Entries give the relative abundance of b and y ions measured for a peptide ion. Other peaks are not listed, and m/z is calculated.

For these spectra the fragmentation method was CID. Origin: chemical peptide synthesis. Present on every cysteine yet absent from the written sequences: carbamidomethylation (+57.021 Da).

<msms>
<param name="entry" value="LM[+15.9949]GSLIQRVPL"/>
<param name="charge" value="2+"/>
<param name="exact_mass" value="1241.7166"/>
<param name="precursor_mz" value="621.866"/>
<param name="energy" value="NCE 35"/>
<Mz>229.155 261.127 328.223 405.180 458.258 463.295 484.324 491.806 507.792 518.264 556.318 565.324 612.383 631.348 725.467 759.407 838.551 915.508 925.583 982.604 1014.576</Mz>
<y>31 3 2 2 7 1 11 4 20 3 17 6 19 2 10 4 4 6 2 15 100</y>
<ion>"y2" "b2" "y3" "b4" "b8++" "y8++" "y4" "y9++" "b9++" "b5" "b10++" "y10++" "y5" "b6" "y6" "b7" "y7" "b8" "y8" "y9" "b9"</ion>
</msms>

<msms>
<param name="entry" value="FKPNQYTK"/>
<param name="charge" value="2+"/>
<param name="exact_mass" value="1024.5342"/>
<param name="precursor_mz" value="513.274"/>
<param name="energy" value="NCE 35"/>
<Mz>276.171 373.223 375.693 411.224 440.222 653.325 750.378 879.436</Mz>
<y>27 2 2 1 3 1 100 3</y>
<ion>"b2" "b3" "y6++" "y3" "b7++" "y5" "y6" "b7"</ion>
</msms>

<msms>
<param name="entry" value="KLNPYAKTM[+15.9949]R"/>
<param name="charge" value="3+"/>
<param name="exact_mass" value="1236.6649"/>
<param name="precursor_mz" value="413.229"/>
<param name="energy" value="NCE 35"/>
<Mz>276.152 393.202 423.202 441.729 453.282 498.750 551.297 555.292 622.334 687.382</Mz>
<y>5 10 19 48 10 90 10 100 10 10</y>
<ion>"y4++" "y6++" "y3" "y7++" "b4" "y8++" "y4" "y9++" "y5" "b6"</ion>
</msms>

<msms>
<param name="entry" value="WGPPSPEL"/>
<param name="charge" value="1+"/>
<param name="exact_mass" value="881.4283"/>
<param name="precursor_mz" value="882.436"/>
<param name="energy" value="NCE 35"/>
<Mz>358.197 525.246 542.282 639.335 696.356 751.341</Mz>
<y>2 7 3 100 4 7</y>
<ion>"y3" "b5" "y5" "y6" "y7" "b7"</ion>
</msms>

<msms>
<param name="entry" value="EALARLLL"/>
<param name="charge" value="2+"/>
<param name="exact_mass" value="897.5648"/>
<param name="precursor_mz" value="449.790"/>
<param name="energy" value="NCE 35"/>
<Mz>132.102 201.087 245.186 314.171 327.700 349.750 358.270 384.242 385.208 514.371 541.309 585.408 654.393 698.492 767.477</Mz>
<y>56 28 72 16 4 32 24 100 12 64 8 76 20 56 56</y>
<ion>"y1" "b2" "y2" "b3" "b6++" "y6++" "y3" "b7++" "b4" "y4" "b5" "y5" "b6" "y6" "b7"</ion>
</msms>

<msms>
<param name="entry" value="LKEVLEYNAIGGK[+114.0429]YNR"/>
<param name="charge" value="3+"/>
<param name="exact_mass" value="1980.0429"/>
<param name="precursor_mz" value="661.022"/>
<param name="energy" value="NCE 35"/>
<Mz>242.186 289.162 347.685 371.229 376.196 404.707 452.225 461.249 470.297 495.269 496.767 530.787 553.789 583.381 587.329 615.840 635.320 644.351 694.363 699.842 712.424 751.385 756.384 765.420 805.918 808.406 846.951 875.487 921.490 934.487 989.530 992.527 1060.567 1106.570 1173.651 1230.673 1269.633</Mz>
<y>8 5 8 6 6 15 18 23 9 3 5 9 3 12 7 2 8 5 7 12 9 22 24 2 20 100 4 6 17 3 3 6 19 2 6 1 1</y>
<ion>"b2" "y2" "y4++" "b3" "y5++" "y6++" "y3" "y7++" "b4" "b8++" "y8++" "b9++" "y9++" "b5" "b10++" "b11++" "y10++" "b12++" "y4" "y11++" "b6" "y5" "y12++" "b13++" "y13++" "y6" "b14++" "b7" "y7" "y15++" "b8" "y8" "b9" "y9" "b10" "b11" "y10"</ion>
</msms>

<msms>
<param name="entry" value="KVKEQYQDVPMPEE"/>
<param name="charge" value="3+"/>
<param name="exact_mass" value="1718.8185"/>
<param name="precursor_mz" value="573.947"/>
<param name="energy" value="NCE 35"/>
<Mz>356.266 374.156 485.308 510.261 559.796 602.249 608.322 673.842 722.369 786.890 796.369 816.344</Mz>
<y>4 27 1 2 6 4 1 100 7 57 6 1</y>
<ion>"b3" "y3" "b4" "b8++" "b9++" "y5" "b10++" "b11++" "b12++" "b13++" "y13++" "y7"</ion>
</msms>

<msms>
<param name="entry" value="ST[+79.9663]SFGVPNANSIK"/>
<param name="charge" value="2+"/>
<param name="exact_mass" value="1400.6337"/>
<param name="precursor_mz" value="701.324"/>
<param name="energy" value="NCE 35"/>
<Mz>269.053 347.229 461.272 503.154 523.785 532.309 560.175 567.301 646.352 657.808 659.244 743.405 842.473 899.495 1046.563 1133.595 1255.535</Mz>
<y>1 1 2 2 1 2 1 4 2 4 8 100 4 10 3 1 1</y>
<ion>"b2" "y3" "y4" "b4" "y10++" "y5" "b5" "y11++" "y6" "y12++" "b6" "y7" "y8" "y9" "y10" "y11" "b12"</ion>
</msms>

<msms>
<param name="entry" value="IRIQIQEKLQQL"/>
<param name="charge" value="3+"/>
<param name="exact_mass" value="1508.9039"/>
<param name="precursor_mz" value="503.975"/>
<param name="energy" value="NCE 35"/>
<Mz>256.171 260.160 270.192 312.713 376.742 383.277 388.219 441.264 443.753 511.335 561.853 620.867 624.419 625.883 629.398 689.912 698.917 752.478 758.441 881.520 886.499</Mz>
<y>1 5 1 7 24 1 1 8 3 8 5 3 10 30 3 100 2 2 7 2 2</y>
<ion>"b4++" "y2" "b2" "b5++" "b6++" "b3" "y3" "b7++" "y7++" "b4" "b9++" "y10++" "b5" "b10++" "y5" "b11++" "y11++" "b6" "y6" "b7" "y7"</ion>
</msms>

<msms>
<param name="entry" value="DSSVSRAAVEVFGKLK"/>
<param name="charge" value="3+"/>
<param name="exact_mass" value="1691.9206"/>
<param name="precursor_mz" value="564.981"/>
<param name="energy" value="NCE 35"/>
<Mz>203.066 260.197 290.098 296.694 316.654 346.229 352.172 387.691 388.292 389.167 410.750 437.225 445.313 460.284 476.199 495.803 501.746 531.321 551.280 592.382 609.372 624.815 632.300 652.888 691.450 702.422 703.337 717.373 745.938 773.915 774.374 789.454 820.493 873.442 919.561 1002.485 1101.553</Mz>
<y>1 10 2 6 2 7 2 4 4 3 8 9 26 18 9 3 17 6 18 48 7 7 7 45 31 53 25 7 44 100 44 5 21 13 5 19 4</y>
<ion>"b2" "y2" "b3" "y5++" "b6++" "y6++" "b7++" "b8++" "y3" "b4" "y7++" "b9++" "y4" "y8++" "b5" "y9++" "b10++" "y10++" "b11++" "y5" "y11++" "b12++" "b6" "y12++" "y6" "y13++" "b7" "b14++" "y14++" "b15++" "b8" "y15++" "y7" "b9" "y8" "b10" "b11"</ion>
</msms>

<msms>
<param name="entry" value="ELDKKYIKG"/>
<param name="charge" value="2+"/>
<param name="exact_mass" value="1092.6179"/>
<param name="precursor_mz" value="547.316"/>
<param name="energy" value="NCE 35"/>
<Mz>204.134 243.632 317.218 358.161 368.739 389.211 426.253 445.753 480.282 482.795 486.256 509.800 608.377 614.351 736.472 777.414 851.499 890.498</Mz>
<y>7 2 4 2 16 2 10 5 7 19 2 100 10 1 12 2 9 16</y>
<ion>"y2" "b4++" "y3" "b3" "y6++" "b6++" "y7++" "b7++" "y4" "y8++" "b4" "b8++" "y5" "b5" "y6" "b6" "y7" "b7"</ion>
</msms>

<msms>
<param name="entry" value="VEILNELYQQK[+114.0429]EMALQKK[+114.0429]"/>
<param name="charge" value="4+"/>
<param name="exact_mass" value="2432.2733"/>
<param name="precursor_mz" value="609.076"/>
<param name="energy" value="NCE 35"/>
<Mz>229.118 261.156 315.700 342.202 351.219 389.251 416.739 455.286 481.260 517.309 541.615 569.329 579.310 602.329 622.324 630.393 660.339 666.359 698.372 701.430 730.388 735.728 778.742 801.412 811.456 832.471 866.932 868.462 902.451 932.983 961.514 974.519 990.004 1046.546</Mz>
<y>10 2 3 4 1 4 2 2 3 12 7 2 4 2 2 12 11 3 36 8 17 100 5 4 19 3 1 3 5 1 1 2 9 2</y>
<ion>"b2" "y1" "y4++" "b3" "y5++" "y2" "y6++" "b4" "y7++" "y3" "y11+++" "b5" "y12+++" "y8++" "y13+++" "y4" "y14+++" "y9++" "b6" "y5" "y10++" "y16+++" "y17+++" "b12++" "b7" "y6" "b13++" "y12++" "b14++" "y13++" "y7" "b8" "y14++" "y15++"</ion>
</msms>

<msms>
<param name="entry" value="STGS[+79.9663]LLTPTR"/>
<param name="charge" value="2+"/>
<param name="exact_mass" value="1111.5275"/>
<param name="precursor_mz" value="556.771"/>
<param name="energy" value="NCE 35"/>
<Mz>175.119 246.108 276.167 373.219 413.107 434.220 462.731 474.267 513.255 526.191 587.351 639.275 700.435 740.323 837.375 867.434 938.423</Mz>
<y>5 2 2 71 8 2 16 100 16 14 49 9 17 8 1 4 3</y>
<ion>"y1" "b3" "y2" "y3" "b4" "y7++" "y8++" "y4" "y9++" "b5" "y5" "b6" "y6" "b7" "b8" "y7" "b9"</ion>
</msms>